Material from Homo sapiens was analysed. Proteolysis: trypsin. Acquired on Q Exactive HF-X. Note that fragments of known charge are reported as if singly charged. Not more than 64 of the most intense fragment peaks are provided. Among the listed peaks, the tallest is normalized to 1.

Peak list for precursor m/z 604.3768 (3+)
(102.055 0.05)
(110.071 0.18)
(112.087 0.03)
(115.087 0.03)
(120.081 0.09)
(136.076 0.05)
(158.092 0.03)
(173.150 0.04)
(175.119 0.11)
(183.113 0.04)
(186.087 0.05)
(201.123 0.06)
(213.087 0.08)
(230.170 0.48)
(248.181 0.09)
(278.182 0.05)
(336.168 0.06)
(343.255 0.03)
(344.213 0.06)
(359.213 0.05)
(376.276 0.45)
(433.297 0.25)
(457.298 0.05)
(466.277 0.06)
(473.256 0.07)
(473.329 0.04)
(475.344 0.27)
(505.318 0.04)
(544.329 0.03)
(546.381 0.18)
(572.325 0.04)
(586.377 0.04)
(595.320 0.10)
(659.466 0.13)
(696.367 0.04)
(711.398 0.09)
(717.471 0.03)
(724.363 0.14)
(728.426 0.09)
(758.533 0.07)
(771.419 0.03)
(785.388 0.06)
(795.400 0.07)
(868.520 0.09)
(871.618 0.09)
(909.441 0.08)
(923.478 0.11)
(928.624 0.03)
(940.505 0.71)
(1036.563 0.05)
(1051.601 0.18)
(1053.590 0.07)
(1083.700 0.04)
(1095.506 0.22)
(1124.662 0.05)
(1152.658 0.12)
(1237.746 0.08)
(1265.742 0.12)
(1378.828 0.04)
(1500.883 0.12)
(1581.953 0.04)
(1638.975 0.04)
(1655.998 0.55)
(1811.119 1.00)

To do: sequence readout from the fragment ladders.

The neutral mass calculated from the precursor m/z 604.3768 and charge 3+ is 1810.109 Da.

y series from the C-terminal end, starting value H2O + H+ (19.018):
y1 376.276: +357.258 = K(+229.16)
y2 433.297: +57.021 = G
y3 546.381: +113.084 = L/I
y4 659.466: +113.085 = L/I
y5 758.533: +99.067 = V
y6 871.618: +113.085 = L/I
y8 1083.700: +212.082 = a gap that could be D + P
MH+ exceeds the last y ion by 727.42, corresponding to an open gap

b series, read from the N-terminus, starting from a proton (1.007):
b1 359.213: +358.206 = E with the terminal +229.16
b2 473.256: +114.043 = N
b3 572.325: +99.069 = V
b4 728.426: +156.101 = R
b6 940.505: +212.079 = a gap that could be D + P
b7 1053.590: +113.085 = L/I
b8 1152.658: +99.068 = V
b9 1265.742: +113.084 = L/I
b10 1378.828: +113.086 = L/I
Between the last b ion and the whole peptide (MH+ - H2O): 414.28 = a gap that could be G + K(+229.16)

That gives (tmt)-ENVR(212.079 Da)LVLLGK(tmt); these steps do not settle the rest. I and L are not distinguished.

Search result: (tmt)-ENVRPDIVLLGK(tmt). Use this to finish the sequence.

Gap 212.079 -> PD (212.080)
Peptide mass: 1810.108 Da (calculated).

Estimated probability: 0.99
Fragment matches: p (1811.119); b6 (940.505); tag ion (230.170); y1 (376.276); y2 (433.297); y3 (546.381); y4 (659.466); b8 (1152.658); b9 (1265.742); b6-NH3 (923.478); y6 (871.618); b4-NH3 (711.398); b4 (728.426); a9 (1237.746); b2 (473.256); y5 (758.533); b7 (1053.590); imm(E) (102.055); b1 (359.213); a8 (1124.662); b7-NH3 (1036.563); y8 (1083.700); b10 (1378.828); b3 (572.325); a3 (544.329); imm(R-NH3) (112.087)